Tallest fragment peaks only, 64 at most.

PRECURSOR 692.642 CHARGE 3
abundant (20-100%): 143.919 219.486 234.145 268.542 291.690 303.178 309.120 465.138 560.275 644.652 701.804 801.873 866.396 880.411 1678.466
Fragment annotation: y3 at 303.18, y5 at 560.28, y12^2 at 701.80, y14^2 at 801.87, y15^2 at 866.40
Peptide: ESQESLRSPEEEDQEAGR
Assignment confidence: 90%
Close rivals: none close
Chemical formula: C81H130N26O38
Backbone bonds with an ion: 5 of 17
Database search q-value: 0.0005
Protein's organism: Rattus norvegicus
Residues the ladder does not order: E1-Q3, S5-L6, R7-D13, Q14-E15, A16-R18

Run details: Sample: Rattus norvegicus. Proteomics of TRBP immunoprecipitates from rat primary neurons at 7 days in vitro, to find TRBP-interacting RNA-binding proteins. The study links TRBP to microRNA sorting into extracellular vesicles. Only TRBP immunoprecipitation runs are shown here. Experimental condition: material: primary embryonic neurons; time: 7 days in vitro; treatment: TRBP antibody immunoprecipitation. The protease used was trypsin. The spectra were recorded on Q Exactive Plus.